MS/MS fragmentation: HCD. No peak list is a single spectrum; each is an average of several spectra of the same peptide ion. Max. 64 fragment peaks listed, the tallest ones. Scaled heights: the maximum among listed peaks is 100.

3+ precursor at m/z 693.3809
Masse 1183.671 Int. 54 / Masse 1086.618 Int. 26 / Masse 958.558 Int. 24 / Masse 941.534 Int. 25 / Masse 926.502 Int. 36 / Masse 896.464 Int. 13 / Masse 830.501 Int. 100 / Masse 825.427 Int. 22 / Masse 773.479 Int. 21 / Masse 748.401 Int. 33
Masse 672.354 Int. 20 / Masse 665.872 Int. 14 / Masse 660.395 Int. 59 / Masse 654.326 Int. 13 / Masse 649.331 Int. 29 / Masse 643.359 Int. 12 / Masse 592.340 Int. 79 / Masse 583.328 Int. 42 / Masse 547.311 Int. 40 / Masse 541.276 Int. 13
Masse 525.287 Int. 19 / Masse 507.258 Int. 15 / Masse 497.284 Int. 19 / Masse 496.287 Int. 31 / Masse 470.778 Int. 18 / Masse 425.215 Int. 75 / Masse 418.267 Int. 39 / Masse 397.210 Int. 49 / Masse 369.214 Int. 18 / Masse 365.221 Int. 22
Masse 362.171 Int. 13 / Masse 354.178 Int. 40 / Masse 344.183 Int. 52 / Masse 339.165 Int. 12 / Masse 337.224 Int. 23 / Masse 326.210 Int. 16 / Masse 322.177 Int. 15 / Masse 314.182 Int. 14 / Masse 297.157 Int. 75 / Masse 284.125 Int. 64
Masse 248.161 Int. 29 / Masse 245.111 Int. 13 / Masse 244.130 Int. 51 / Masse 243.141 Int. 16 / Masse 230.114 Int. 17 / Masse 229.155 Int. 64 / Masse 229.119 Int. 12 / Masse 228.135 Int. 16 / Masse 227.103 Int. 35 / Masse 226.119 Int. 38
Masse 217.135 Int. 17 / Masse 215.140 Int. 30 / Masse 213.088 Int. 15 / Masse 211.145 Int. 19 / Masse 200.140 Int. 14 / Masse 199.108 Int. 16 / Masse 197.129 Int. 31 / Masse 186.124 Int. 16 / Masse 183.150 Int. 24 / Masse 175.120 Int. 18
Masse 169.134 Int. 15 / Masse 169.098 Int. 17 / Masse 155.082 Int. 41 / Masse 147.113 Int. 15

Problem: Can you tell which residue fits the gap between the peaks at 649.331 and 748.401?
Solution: The step is 99.070; valine (V) has residue mass 99.068 and matches it.

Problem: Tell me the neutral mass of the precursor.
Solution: 2077.121 Da, where the mass equals 3 times (m/z − 1.00728).

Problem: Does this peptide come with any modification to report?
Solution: Yes (cyclisation to pyroglutamate on Q1).

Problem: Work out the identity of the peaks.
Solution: 147.113 (y1), 248.161 (y2), 418.267 (y4), 547.311 (y5), 660.395 (y6), 773.479 (y7), 830.501 (y8), 958.558 (y9), 1086.618 (y11), 1183.671 (y12), 592.340 (y12++), 665.872 (y13++), 322.177 (b3), 649.331 (b6), 748.401 (b7), 941.534 (y9-NH3), 470.778 (y9-H2O++), 583.328 (y12-H2O++), 197.129 (a2), 226.119 (internal PGA), 297.157 (internal PAQ), 354.178 (internal PGAQ), 425.215 (internal PAQQ)

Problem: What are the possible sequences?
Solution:
1) Q[Gln->pyro-Glu]IPAQQVFPGAQGLLEGLTK	firm